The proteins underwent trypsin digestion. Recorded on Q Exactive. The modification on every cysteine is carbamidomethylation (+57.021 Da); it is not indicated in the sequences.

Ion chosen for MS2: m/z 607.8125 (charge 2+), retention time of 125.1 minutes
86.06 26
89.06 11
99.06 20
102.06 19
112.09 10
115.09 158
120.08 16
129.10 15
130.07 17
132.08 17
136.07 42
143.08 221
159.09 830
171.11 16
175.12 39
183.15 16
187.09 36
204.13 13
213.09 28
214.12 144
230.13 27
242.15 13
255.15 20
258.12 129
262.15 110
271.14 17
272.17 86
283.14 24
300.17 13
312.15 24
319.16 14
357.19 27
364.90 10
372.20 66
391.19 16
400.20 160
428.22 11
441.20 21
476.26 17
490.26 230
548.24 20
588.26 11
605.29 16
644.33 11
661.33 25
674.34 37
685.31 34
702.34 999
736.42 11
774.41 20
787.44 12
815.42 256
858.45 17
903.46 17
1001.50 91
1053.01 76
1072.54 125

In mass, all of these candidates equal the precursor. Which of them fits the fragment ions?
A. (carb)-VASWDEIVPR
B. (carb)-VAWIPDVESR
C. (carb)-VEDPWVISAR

Answer: B ((carb)-VAWIPDVESR).

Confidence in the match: 90%
Labelled peaks:
102.06: imm(E)
112.09: imm(R-NH3)
115.09: a1
143.08: b1
159.09: imm(W)
175.12: y1
213.09: int(PD)
214.12: b2
230.13: int(AW-CO)
258.12: int(AW)
262.15: y2
272.17: int(WI-CO)
300.17: int(WI)
312.15: int(PDV)
372.20: a3
391.19: y3
400.20: b3
441.20: int(PDVE)
490.26: y4
588.26: y5-NH3
605.29: y5
685.31: y6-NH3
702.34: y6
815.42: y7
1001.50: y8
1072.54: y9